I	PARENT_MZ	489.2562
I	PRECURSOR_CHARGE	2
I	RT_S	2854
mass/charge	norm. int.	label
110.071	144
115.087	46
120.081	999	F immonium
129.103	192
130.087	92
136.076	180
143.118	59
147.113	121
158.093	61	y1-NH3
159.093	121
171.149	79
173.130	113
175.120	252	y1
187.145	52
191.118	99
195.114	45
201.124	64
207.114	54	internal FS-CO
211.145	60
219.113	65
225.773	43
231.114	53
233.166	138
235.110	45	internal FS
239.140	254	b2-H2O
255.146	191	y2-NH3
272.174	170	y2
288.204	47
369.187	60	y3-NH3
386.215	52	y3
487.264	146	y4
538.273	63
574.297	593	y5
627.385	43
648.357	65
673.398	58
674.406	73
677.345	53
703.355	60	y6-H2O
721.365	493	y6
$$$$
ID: [+42.0106]-TLFSTNPR
ID confidence: 99%
Mods: acetylation on the N-terminus
Formula: C43H68N12O14
Precursor error: +0.1 ppm
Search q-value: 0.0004
Residues whose order the peaks leave open: T1-L2

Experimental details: For digestion, trypsin was used. The fragmentation method was HCD.